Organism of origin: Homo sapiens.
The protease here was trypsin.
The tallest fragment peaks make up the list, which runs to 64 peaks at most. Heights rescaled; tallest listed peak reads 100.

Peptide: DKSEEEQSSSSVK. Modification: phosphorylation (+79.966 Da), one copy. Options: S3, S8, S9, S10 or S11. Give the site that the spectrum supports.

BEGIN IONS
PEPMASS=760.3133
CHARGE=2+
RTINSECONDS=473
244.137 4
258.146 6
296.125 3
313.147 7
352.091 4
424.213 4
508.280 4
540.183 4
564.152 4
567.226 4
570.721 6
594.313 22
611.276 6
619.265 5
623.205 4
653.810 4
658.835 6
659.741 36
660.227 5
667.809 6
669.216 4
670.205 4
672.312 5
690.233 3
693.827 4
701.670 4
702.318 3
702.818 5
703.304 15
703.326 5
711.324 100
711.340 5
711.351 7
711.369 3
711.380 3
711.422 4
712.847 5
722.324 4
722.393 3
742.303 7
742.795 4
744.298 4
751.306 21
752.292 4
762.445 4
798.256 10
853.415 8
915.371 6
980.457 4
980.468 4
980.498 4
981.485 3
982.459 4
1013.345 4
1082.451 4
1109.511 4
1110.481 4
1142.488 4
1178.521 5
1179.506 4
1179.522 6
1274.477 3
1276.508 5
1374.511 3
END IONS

S3 carries the modification: DKS[+79.9663]EEEQSSSSVK. Checked against y6 at 594.313, b5 at 669.216 and b6 at 798.256: S3 fits, no fit for S8. The fragment evidence, y6 at 594.313, b5 at 669.216 and b6 at 798.256, agrees with S3 but not with S9. Looking at y6 at 594.313, b5 at 669.216 and b6 at 798.256, the match is with S3, not with S10.

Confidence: high, 99%
Peak annotations: 313.147 is b3-H3PO4, 594.313 is y6, 653.810 is y12-H3PO4^2+, 669.216 is b5, 711.324 is p-H3PO4^2+, 751.306 is p-H2O^2+, 798.256 is b6, 915.371 is b8-H3PO4, 980.457 is y9, 1013.345 is b8, 1109.511 is y10, 1178.521 is y11-H3PO4, 1179.522 is y11-H3PO4 13C, 1276.508 is y11